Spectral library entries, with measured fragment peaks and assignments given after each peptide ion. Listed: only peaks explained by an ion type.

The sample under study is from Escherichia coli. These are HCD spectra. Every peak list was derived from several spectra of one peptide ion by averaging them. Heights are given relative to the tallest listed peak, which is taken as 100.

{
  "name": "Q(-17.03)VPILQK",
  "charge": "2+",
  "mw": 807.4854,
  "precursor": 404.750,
  "data": [
  {"mz": 70.066, "intensity": 90, "ann": "imm P"},
  {"mz": 72.081, "intensity": 25, "ann": "imm V"},
  {"mz": 84.045, "intensity": 6, "ann": "a1+"},
  {"mz": 84.081, "intensity": 12, "ann": "imm K-NH3"},
  {"mz": 86.097, "intensity": 49, "ann": "imm L/I"},
  {"mz": 101.071, "intensity": 4, "ann": "imm Q"},
  {"mz": 101.108, "intensity": 1, "ann": "imm K"},
  {"mz": 129.102, "intensity": 21, "ann": "y1-H2O+"},
  {"mz": 130.086, "intensity": 9, "ann": "y1-NH3+"},
  {"mz": 147.113, "intensity": 23, "ann": "y1+"},
  {"mz": 183.113, "intensity": 75, "ann": "a2+"},
  {"mz": 183.149, "intensity": 58, "ann": "internal-PI-CO"},
  {"mz": 199.181, "intensity": 1, "ann": "internal-IL-CO"},
  {"mz": 211.108, "intensity": 10, "ann": "b2+"},
  {"mz": 211.144, "intensity": 24, "ann": "internal-PI"},
  {"mz": 227.176, "intensity": 1, "ann": "internal-IL"},
  {"mz": 242.150, "intensity": 14, "ann": "internal-LQ"},
  {"mz": 257.161, "intensity": 9, "ann": "y2-H2O+"},
  {"mz": 258.145, "intensity": 14, "ann": "y2-NH3+"},
  {"mz": 275.171, "intensity": 15, "ann": "y2+"},
  {"mz": 291.186, "intensity": 4, "ann": "y5-NH3++"},
  {"mz": 299.700, "intensity": 100, "ann": "y5++"},
  {"mz": 308.160, "intensity": 12, "ann": "b3+"},
  {"mz": 324.228, "intensity": 9, "ann": "internal-PIL"},
  {"mz": 355.234, "intensity": 2, "ann": "internal-ILQ"},
  {"mz": 388.255, "intensity": 47, "ann": "y3+"},
  {"mz": 393.250, "intensity": 4, "ann": "a4+"},
  {"mz": 421.245, "intensity": 2, "ann": "b4+"},
  {"mz": 452.287, "intensity": 6, "ann": "internal-PILQ"},
  {"mz": 501.340, "intensity": 25, "ann": "y4+"},
  {"mz": 581.366, "intensity": 1, "ann": "y5-NH3+"},
  {"mz": 598.392, "intensity": 24, "ann": "y5+"}
]
}
Estimated confidence: 0.99

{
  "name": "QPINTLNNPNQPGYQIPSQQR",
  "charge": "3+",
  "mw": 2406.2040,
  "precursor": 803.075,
  "data": [
  {"mz": 175.119, "intensity": 8, "ann": "y1+"},
  {"mz": 208.108, "intensity": 3, "ann": "b2-H2O+"},
  {"mz": 209.092, "intensity": 4, "ann": "b2-NH3+"},
  {"mz": 229.093, "intensity": 3, "ann": "internal-NN"},
  {"mz": 292.129, "intensity": 5, "ann": "internal-YQ"},
  {"mz": 303.177, "intensity": 3, "ann": "y2+"},
  {"mz": 308.164, "intensity": 4, "ann": "y5++"},
  {"mz": 318.145, "intensity": 7, "ann": "internal-PGY"},
  {"mz": 339.203, "intensity": 3, "ann": "b3+"},
  {"mz": 436.219, "intensity": 3, "ann": "b4-NH3+"},
  {"mz": 454.204, "intensity": 3, "ann": "internal-NPNQ"},
  {"mz": 518.268, "intensity": 6, "ann": "y4+"},
  {"mz": 537.267, "intensity": 11, "ann": "b5-NH3+"},
  {"mz": 587.305, "intensity": 12, "ann": "y10++"},
  {"mz": 598.295, "intensity": 7, "ann": "y5-NH3+"},
  {"mz": 615.321, "intensity": 100, "ann": "y5+"},
  {"mz": 642.329, "intensity": 4, "ann": "y11-H2O++"},
  {"mz": 649.367, "intensity": 3, "ann": "b6-H2O+"},
  {"mz": 667.378, "intensity": 4, "ann": "b6+"},
  {"mz": 728.406, "intensity": 21, "ann": "y6+"},
  {"mz": 763.410, "intensity": 6, "ann": "b7-H2O+"},
  {"mz": 764.404, "intensity": 3, "ann": "b7-H2O+ 13C"},
  {"mz": 781.422, "intensity": 6, "ann": "b7+"},
  {"mz": 839.438, "intensity": 3, "ann": "y7-NH3+"},
  {"mz": 856.464, "intensity": 19, "ann": "y7+"},
  {"mz": 877.453, "intensity": 11, "ann": "b8-H2O+"},
  {"mz": 878.440, "intensity": 16, "ann": "b8-NH3+"},
  {"mz": 895.464, "intensity": 13, "ann": "b8+"},
  {"mz": 1019.528, "intensity": 7, "ann": "y8+"},
  {"mz": 1076.548, "intensity": 12, "ann": "y9+"},
  {"mz": 1088.547, "intensity": 2, "ann": "b10-H2O+"},
  {"mz": 1089.539, "intensity": 3, "ann": "b10-NH3+"},
  {"mz": 1156.577, "intensity": 3, "ann": "y10-NH3+"},
  {"mz": 1173.601, "intensity": 85, "ann": "y10+"},
  {"mz": 1216.605, "intensity": 4, "ann": "b11-H2O+"},
  {"mz": 1217.596, "intensity": 7, "ann": "b11-NH3+"},
  {"mz": 1234.617, "intensity": 5, "ann": "b11+"},
  {"mz": 1284.631, "intensity": 3, "ann": "y11-NH3+"},
  {"mz": 1301.659, "intensity": 4, "ann": "y11+"}
]
}
Estimated confidence: 0.99

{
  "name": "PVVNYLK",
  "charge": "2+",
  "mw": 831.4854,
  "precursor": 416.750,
  "data": [
  {"mz": 129.103, "intensity": 83, "ann": "y1-H2O+"},
  {"mz": 130.087, "intensity": 61, "ann": "y1-NH3+"},
  {"mz": 136.076, "intensity": 44, "ann": "imm Y"},
  {"mz": 147.113, "intensity": 73, "ann": "y1+"},
  {"mz": 169.133, "intensity": 100, "ann": "a2+"},
  {"mz": 197.128, "intensity": 37, "ann": "b2+"},
  {"mz": 260.197, "intensity": 19, "ann": "y2+"},
  {"mz": 296.197, "intensity": 12, "ann": "b3+"},
  {"mz": 313.188, "intensity": 21, "ann": "internal-VVN"},
  {"mz": 391.199, "intensity": 7, "ann": "internal-NYL"},
  {"mz": 410.241, "intensity": 19, "ann": "b4+"},
  {"mz": 423.261, "intensity": 18, "ann": "y3+"},
  {"mz": 490.266, "intensity": 9, "ann": "internal-VNYL"},
  {"mz": 537.300, "intensity": 17, "ann": "y4+"},
  {"mz": 545.310, "intensity": 8, "ann": "a5+"},
  {"mz": 573.304, "intensity": 10, "ann": "b5+"},
  {"mz": 636.371, "intensity": 34, "ann": "y5+"},
  {"mz": 718.415, "intensity": 10, "ann": "y6-NH3+"},
  {"mz": 735.442, "intensity": 23, "ann": "y6+"}
]
}
Estimated confidence: 0.99